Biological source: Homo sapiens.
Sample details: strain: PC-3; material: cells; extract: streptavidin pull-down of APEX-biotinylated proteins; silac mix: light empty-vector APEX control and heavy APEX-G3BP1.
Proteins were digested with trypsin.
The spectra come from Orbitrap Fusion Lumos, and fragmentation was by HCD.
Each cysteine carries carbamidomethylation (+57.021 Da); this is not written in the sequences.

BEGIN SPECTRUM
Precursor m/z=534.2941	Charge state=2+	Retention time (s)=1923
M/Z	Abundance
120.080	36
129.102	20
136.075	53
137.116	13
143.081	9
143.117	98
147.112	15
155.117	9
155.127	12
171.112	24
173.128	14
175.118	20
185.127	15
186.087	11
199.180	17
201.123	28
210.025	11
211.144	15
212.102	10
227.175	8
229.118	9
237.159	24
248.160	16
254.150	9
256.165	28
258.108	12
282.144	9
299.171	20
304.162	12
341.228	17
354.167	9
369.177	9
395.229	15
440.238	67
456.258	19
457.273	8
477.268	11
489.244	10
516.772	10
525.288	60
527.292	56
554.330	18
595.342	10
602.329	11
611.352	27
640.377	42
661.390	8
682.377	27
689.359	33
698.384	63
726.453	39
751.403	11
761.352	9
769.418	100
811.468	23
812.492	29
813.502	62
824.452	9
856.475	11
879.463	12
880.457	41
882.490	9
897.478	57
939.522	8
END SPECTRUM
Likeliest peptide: GIQEIADSVK(+8.01)
Conf.: 99%
Formula: C39[13C]6H78N10[15N]2O17; Calculated mass: 1066.5750 Da; Share of listed intensity explained: 45%; Cleavages seen: 7 of 9; Species: Homo sapiens; Measured neutral mass: 1066.574 Da; Order taken from the database: G1-I2, S8-V9
Annotation:
y1	155.13
y3	341.23
y4	456.26
y5	527.29
y6	640.38
y7	769.42
y8	897.48
b2	171.11
b3	299.17
y1-18	137.12
y7-18	751.40
y8-18	879.46
y8-17	880.46
y8-18(2+)	440.24
b3-17	282.14
a2	143.12
prec-18(2+)	525.29
int. IA	185.13
int. QE	258.11